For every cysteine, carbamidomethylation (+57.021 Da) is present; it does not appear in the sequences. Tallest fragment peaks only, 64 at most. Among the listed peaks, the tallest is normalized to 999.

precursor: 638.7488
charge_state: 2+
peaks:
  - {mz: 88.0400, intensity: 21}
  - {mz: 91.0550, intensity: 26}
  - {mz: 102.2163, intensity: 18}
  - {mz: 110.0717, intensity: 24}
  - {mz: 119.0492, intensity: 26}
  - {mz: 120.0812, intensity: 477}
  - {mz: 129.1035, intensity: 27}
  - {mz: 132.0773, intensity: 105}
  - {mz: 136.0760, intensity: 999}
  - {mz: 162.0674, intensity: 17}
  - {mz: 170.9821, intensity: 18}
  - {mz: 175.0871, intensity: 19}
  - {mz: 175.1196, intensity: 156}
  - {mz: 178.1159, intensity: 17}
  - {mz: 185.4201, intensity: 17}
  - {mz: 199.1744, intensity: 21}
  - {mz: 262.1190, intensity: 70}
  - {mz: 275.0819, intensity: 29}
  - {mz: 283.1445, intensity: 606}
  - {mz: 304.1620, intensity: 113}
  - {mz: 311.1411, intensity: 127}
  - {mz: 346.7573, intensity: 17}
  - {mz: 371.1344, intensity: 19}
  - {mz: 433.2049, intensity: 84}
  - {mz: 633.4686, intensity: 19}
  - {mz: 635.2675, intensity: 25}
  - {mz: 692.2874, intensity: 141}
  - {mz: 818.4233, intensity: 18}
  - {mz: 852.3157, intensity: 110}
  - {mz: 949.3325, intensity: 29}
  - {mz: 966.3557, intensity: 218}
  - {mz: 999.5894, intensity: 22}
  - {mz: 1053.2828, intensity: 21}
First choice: YFNCGSDEER [99%]
Mods: only the fixed ones | Theoretical neutral mass: 1275.4826 Da | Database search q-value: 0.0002 | Source protein: 1,3-beta-glucanosyltransferase (SMACR_00788, A0A8S9A0L5) | Protein positions: 213-222 | Protein's organism: Sordaria macrospora | Measured neutral mass: 1275.483 Da | Order not fixed by the main ion series: Y1-F2, S6-D7
Peak identities: 88.0400 imm D, 120.0812 imm F, 136.0760 imm Y, 175.1196 y1, 262.1190 int. FN, 275.0819 int. NC, 283.1445 a2, 304.1620 y2, 311.1411 b2, 433.2049 y3, 635.2675 y5, 692.2874 y6, 852.3157 y7, 949.3325 y8-NH3, 966.3557 y8

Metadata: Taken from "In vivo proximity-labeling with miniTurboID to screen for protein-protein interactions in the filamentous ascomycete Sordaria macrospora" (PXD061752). The sample was taken from Sordaria macrospora. Experimental condition: material: mycelium, biotin affinity-enriched proteins; medium: Biomalt maize medium. Cleaved with trypsin. Data acquired on Q Exactive HF. The peak lists were processed by MaxQuant, which moves fragments of known charge to their 1+ m/z.